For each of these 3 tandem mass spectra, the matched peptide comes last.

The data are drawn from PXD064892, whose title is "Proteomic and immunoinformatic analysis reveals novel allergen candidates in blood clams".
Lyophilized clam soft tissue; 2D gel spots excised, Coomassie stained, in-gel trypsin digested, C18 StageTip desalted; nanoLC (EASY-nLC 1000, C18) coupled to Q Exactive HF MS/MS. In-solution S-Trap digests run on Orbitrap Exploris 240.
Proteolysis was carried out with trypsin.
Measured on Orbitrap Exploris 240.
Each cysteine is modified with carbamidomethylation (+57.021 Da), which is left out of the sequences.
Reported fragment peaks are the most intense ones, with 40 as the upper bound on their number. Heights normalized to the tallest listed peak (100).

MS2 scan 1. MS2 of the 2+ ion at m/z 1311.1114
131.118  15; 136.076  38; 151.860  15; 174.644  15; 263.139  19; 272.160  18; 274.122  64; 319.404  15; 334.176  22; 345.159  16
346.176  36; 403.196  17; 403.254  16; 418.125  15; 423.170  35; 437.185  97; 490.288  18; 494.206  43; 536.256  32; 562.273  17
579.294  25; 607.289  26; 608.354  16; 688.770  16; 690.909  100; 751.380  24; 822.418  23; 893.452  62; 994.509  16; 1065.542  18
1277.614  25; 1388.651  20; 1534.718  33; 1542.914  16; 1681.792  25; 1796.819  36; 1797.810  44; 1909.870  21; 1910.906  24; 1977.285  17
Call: LCYVALDFEQEMQTAATSSSLEK
Probability correct: 90%
Annotated peaks:
131.118  15 = n/a; 136.076  38 = Imm-Y; 151.860  15 = n/a; 174.644  15 = n/a; 263.139  19 = n/a; 272.160  18 = n/a; 274.122  64 = b2; 319.404  15 = n/a; 334.176  22 = internal YVA; 345.159  16 = n/a
346.176  36 = n/a; 403.196  17 = n/a; 403.254  16 = n/a; 418.125  15 = n/a; 423.170  35 = internal CYV; 437.185  97 = b3; 490.288  18 = n/a; 494.206  43 = internal CYVA; 536.256  32 = b4; 562.273  17 = n/a
579.294  25 = a5; 607.289  26 = b5; 608.354  16 = n/a; 688.770  16 = n/a; 690.909  100 = n/a; 751.380  24 = y7; 822.418  23 = y8; 893.452  62 = y9; 994.509  16 = y10; 1065.542  18 = n/a
1277.614  25 = n/a; 1388.651  20 = n/a; 1534.718  33 = n/a; 1542.914  16 = n/a; 1681.792  25 = n/a; 1796.819  36 = n/a; 1797.810  44 = n/a; 1909.870  21 = n/a; 1910.906  24 = n/a; 1977.285  17 = n/a

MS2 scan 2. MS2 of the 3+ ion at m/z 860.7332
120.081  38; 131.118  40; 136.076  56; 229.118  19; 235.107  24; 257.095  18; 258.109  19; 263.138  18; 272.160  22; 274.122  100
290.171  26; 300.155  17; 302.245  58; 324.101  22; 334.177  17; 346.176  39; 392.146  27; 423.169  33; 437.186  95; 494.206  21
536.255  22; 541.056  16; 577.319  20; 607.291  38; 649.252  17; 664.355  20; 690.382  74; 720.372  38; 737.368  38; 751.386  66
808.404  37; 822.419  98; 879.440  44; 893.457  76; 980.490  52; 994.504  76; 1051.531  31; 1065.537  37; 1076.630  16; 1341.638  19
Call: LCYVALDFEQEM[Oxidation]ATAASTSSLEK
Probability correct: 90%
Competing matches: LCYVALDFEQEMTTAASSSSLEK - 5%
Annotated peaks, taking the likeliest candidate:
120.081  38 = Imm-F; 131.118  40 = n/a; 136.076  56 = Imm-Y; 229.118  19 = internal LD; 235.107  24 = n/a; 257.095  18 = n/a; 258.109  19 = internal EQ; 263.138  18 = internal YV; 272.160  22 = n/a; 274.122  100 = b2
290.171  26 = n/a; 300.155  17 = internal ALD; 302.245  58 = n/a; 324.101  22 = internal CY; 334.177  17 = internal YVA; 346.176  39 = n/a; 392.146  27 = internal DFE; 423.169  33 = internal CYV; 437.186  95 = b3; 494.206  21 = internal CYVA
536.255  22 = b4; 541.056  16 = n/a; 577.319  20 = n/a; 607.291  38 = b5; 649.252  17 = n/a; 664.355  20 = y6; 690.382  74 = n/a; 720.372  38 = b6; 737.368  38 = n/a; 751.386  66 = y7
808.404  37 = n/a; 822.419  98 = y8; 879.440  44 = n/a; 893.457  76 = y9; 980.490  52 = n/a; 994.504  76 = y10; 1051.531  31 = n/a; 1065.537  37 = y11; 1076.630  16 = n/a; 1341.638  19 = n/a

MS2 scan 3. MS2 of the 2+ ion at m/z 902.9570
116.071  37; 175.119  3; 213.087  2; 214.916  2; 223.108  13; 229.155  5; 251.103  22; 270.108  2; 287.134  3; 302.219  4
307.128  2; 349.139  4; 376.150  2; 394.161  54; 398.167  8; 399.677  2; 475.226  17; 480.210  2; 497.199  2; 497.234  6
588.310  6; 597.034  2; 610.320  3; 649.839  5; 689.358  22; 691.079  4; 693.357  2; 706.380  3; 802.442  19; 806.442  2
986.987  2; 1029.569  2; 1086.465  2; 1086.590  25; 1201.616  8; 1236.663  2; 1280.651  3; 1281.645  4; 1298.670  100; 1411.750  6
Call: SYELPDGQIITIGNER
Probability correct: 90%
Annotated peaks:
116.071  37 = n/a; 175.119  3 = y1; 213.087  2 = n/a; 214.916  2 = n/a; 223.108  13 = a2; 229.155  5 = n/a; 251.103  22 = b2; 270.108  2 = internal PDG; 287.134  3 = y2-NH3; 302.219  4 = n/a
307.128  2 = n/a; 349.139  4 = n/a; 376.150  2 = n/a; 394.161  54 = n/a; 398.167  8 = internal PDGQ; 399.677  2 = n/a; 475.226  17 = y4; 480.210  2 = n/a; 497.199  2 = n/a; 497.234  6 = n/a
588.310  6 = y5; 597.034  2 = n/a; 610.320  3 = n/a; 649.839  5 = n/a; 689.358  22 = y6; 691.079  4 = n/a; 693.357  2 = n/a; 706.380  3 = n/a; 802.442  19 = y7; 806.442  2 = n/a
986.987  2 = n/a; 1029.569  2 = n/a; 1086.465  2 = n/a; 1086.590  25 = n/a; 1201.616  8 = n/a; 1236.663  2 = n/a; 1280.651  3 = n/a; 1281.645  4 = n/a; 1298.670  100 = n/a; 1411.750  6 = n/a